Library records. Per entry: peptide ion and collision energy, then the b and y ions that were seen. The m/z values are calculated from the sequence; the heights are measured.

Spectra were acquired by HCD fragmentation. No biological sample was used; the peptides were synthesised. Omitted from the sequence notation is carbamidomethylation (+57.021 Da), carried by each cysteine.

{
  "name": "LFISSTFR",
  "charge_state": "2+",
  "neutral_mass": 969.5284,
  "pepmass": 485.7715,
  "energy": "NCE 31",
  "m_z": [175.119, 261.160, 322.187, 423.235, 510.267, 597.299, 710.383, 857.452],
  "i": [5, 35, 2, 2, 12, 70, 100, 19],
  "ion": ["y_1", "b_2", "y_2", "y_3", "y_4", "y_5", "y_6", "y_7"]
}

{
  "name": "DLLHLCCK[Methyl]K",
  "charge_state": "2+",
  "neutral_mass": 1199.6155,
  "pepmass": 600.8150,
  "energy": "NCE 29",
  "m_z": [147.113, 229.118, 289.223, 342.202, 430.217, 449.254, 479.261, 486.760, 527.762, 543.302, 609.285, 722.369, 752.376, 859.428, 912.407, 972.512, 1054.517],
  "i": [6, 33, 4, 3, 100, 6, 27, 58, 6, 42, 37, 61, 3, 62, 5, 13, 2],
  "ion": ["y_1", "b_2", "y_2", "b_3", "y_6++", "y_3", "b_4", "y_7++", "b_8++", "y_8++", "y_4", "y_5", "b_6", "y_6", "b_7", "y_7", "b_8"]
}

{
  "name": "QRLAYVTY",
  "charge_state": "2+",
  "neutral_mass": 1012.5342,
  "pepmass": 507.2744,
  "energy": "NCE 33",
  "m_z": [182.081, 235.148, 283.129, 285.167, 316.679, 398.251, 416.737, 469.288, 632.352, 731.420, 832.468],
  "i": [100, 2, 40, 4, 1, 2, 3, 13, 62, 57, 18],
  "ion": ["y_1", "b_4++", "y_2", "b_2", "b_5++", "b_3", "b_7++", "b_4", "b_5", "b_6", "b_7"]
}

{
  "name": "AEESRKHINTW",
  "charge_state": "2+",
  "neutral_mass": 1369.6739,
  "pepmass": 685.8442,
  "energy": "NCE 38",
  "m_z": [201.087, 205.097, 306.145, 419.712, 476.254, 533.272, 573.263, 583.799, 701.358, 838.417, 951.501, 1065.544, 1170.601],
  "i": [73, 55, 81, 31, 27, 40, 45, 23, 89, 100, 41, 47, 29],
  "ion": ["b_2", "y_1", "y_2", "b_7++", "b_8++", "y_4", "b_5", "b_10++", "b_6", "b_7", "b_8", "b_9", "y_9"]
}

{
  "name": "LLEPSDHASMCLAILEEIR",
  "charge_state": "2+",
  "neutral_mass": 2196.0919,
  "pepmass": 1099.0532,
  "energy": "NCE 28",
  "m_z": [175.119, 227.175, 288.203, 356.218, 417.246, 546.288, 655.330, 659.372, 771.892, 792.389, 843.493, 863.426, 921.448, 985.969, 1042.511, 1116.608, 1241.529, 1247.649, 1334.681, 1354.613, 1538.734, 1542.777, 1841.888],
  "i": [5, 4, 4, 4, 2, 4, 4, 9, 8, 12, 4, 8, 100, 16, 2, 6, 1, 4, 14, 1, 2, 5, 1],
  "ion": ["y_1", "b_2", "y_2", "b_3", "y_3", "y_4", "b_6", "y_5", "y_13++", "b_7", "y_7", "b_8", "y_16++", "y_17++", "y_18++", "y_9", "b_11", "y_10", "y_11", "b_12", "b_14", "y_13", "y_16"]
}

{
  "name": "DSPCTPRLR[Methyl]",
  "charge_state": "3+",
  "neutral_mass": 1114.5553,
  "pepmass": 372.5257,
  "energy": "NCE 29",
  "m_z": [189.135, 203.066, 278.190, 302.219, 328.714, 408.729, 457.255, 500.771, 555.373, 656.420, 816.451],
  "i": [22, 8, 5, 5, 8, 56, 100, 4, 2, 2, 1],
  "ion": ["y_1", "b_2", "y_4++", "y_2", "y_5++", "y_6++", "y_7++", "y_8++", "y_4", "y_5", "y_6"]
}

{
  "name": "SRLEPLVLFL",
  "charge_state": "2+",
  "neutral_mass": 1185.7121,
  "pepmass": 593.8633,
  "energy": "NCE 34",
  "m_z": [132.102, 279.170, 292.164, 348.706, 392.254, 398.240, 454.782, 486.267, 583.320, 696.404, 795.472, 908.556, 1055.625],
  "i": [5, 42, 2, 4, 2, 13, 6, 10, 3, 38, 100, 96, 8],
  "ion": ["y_1", "y_2", "b_5++", "b_6++", "y_3", "b_7++", "b_8++", "b_4", "b_5", "b_6", "b_7", "b_8", "b_9"]
}

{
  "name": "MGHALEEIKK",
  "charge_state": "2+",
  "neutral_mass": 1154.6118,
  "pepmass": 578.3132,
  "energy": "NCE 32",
  "m_z": [147.113, 189.069, 275.208, 326.128, 388.292, 397.165, 484.282, 510.249, 512.793, 517.334, 639.292, 646.377, 759.461, 768.334, 830.498, 881.419, 967.557, 1009.514, 1024.579],
  "i": [35, 2, 27, 46, 13, 25, 100, 15, 39, 7, 13, 14, 30, 37, 51, 26, 3, 5, 8],
  "ion": ["y_1", "b_2", "y_2", "b_3", "y_3", "b_4", "y_8++", "b_5", "y_9++", "y_4", "b_6", "y_5", "y_6", "b_7", "y_7", "b_8", "y_8", "b_9", "y_9"]
}

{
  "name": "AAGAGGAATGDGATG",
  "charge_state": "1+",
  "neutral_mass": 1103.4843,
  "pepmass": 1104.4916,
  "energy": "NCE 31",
  "m_z": [177.087, 200.103, 248.124, 271.140, 328.162, 385.183, 420.173, 456.220, 477.194, 527.257, 578.242, 628.305, 649.279, 685.326, 720.316, 777.337, 800.353, 834.359, 857.375, 928.412, 962.417, 1029.460],
  "i": [9, 9, 3, 14, 25, 67, 20, 100, 59, 53, 61, 39, 36, 20, 9, 9, 13, 16, 14, 19, 14, 7],
  "ion": ["y_2", "b_3", "y_3", "b_4", "b_5", "b_6", "y_5", "b_7", "y_6", "b_8", "y_7", "b_9", "y_8", "b_10", "y_9", "y_10", "b_11", "y_11", "b_12", "b_13", "y_13", "b_14"]
}

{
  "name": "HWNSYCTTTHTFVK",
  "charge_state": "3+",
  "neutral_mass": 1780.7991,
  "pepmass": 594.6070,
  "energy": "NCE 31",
  "m_z": [147.113, 246.181, 263.114, 316.182, 324.146, 344.646, 366.706, 393.250, 417.229, 424.661, 438.188, 467.753, 494.297, 525.220, 547.769, 629.300, 631.356, 644.762, 688.284, 695.286, 729.838, 732.404, 768.820, 818.354, 822.877, 833.452, 848.314, 934.499, 949.362, 1050.410, 1094.530, 1151.458, 1257.593, 1344.625, 1458.668],
  "i": [76, 24, 7, 15, 99, 11, 16, 25, 10, 6, 19, 18, 46, 100, 14, 6, 50, 20, 60, 49, 21, 69, 24, 16, 17, 68, 26, 72, 9, 4, 48, 11, 6, 11, 3],
  "ion": ["y_1", "y_2", "b_4++", "y_5++", "b_2", "b_5++", "y_6++", "y_3", "y_7++", "b_6++", "b_3", "y_8++", "y_4", "b_4", "y_9++", "y_10++", "y_5", "b_10++", "b_5", "b_11++", "y_12++", "y_6", "b_12++", "b_13++", "y_13++", "y_7", "b_6", "y_8", "b_7", "b_8", "y_9", "b_9", "y_10", "y_11", "y_12"]
}

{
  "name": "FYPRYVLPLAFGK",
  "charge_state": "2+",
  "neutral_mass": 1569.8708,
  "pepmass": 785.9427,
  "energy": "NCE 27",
  "m_z": [147.113, 204.134, 311.139, 351.203, 422.240, 470.258, 518.784, 535.324, 575.326, 610.845, 630.877, 632.377, 684.379, 712.408, 712.890, 745.461, 826.425, 939.509, 1007.592, 1149.646, 1220.683, 1260.746, 1367.751, 1424.772],
  "i": [26, 78, 8, 84, 37, 3, 22, 2, 22, 29, 66, 86, 3, 4, 9, 21, 21, 100, 8, 39, 92, 17, 54, 21],
  "ion": ["y_1", "y_2", "b_2", "y_3", "y_4", "b_7++", "b_8++", "y_5", "b_9++", "b_10++", "y_11++", "y_6", "b_11++", "y_12++", "b_12++", "y_7", "b_6", "b_7", "y_9", "b_9", "b_10", "y_11", "b_11", "b_12"]
}

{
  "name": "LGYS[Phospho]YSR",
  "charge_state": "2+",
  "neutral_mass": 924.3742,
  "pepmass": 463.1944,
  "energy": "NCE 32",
  "m_z": [171.113, 175.119, 334.176, 592.213, 755.276, 812.297],
  "i": [100, 100, 13, 58, 23, 80],
  "ion": ["b_2", "y_1", "b_3", "y_4", "y_5", "y_6"]
}

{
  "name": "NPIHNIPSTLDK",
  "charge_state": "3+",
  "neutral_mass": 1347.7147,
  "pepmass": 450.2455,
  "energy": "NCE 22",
  "m_z": [147.113, 212.103, 262.140, 288.648, 330.682, 345.190, 375.224, 393.716, 444.245, 462.246, 476.271, 512.775, 563.304, 569.317, 576.289, 617.843, 660.356, 689.373, 887.483],
  "i": [2, 2, 1, 10, 64, 13, 2, 1, 6, 3, 5, 5, 13, 8, 18, 18, 100, 15, 1],
  "ion": ["y_1", "b_2", "y_2", "b_5++", "y_6++", "b_6++", "y_3", "b_7++", "y_8++", "b_4", "y_4", "y_9++", "y_5", "y_10++", "b_5", "y_11++", "y_6", "b_6", "y_8"]
}

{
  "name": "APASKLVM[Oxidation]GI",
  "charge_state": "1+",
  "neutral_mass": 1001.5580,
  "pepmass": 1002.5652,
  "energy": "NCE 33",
  "m_z": [169.097, 240.134, 327.166, 336.159, 435.227, 455.261, 548.311, 568.345, 667.414, 676.406, 763.438, 814.449, 834.475, 871.471, 931.528],
  "i": [18, 16, 27, 10, 3, 55, 2, 100, 82, 10, 14, 18, 4, 5, 5],
  "ion": ["b_2", "b_3", "b_4", "y_3", "y_4", "b_5", "y_5", "b_6", "b_7", "y_6", "y_7", "b_8", "y_8", "b_9", "y_9"]
}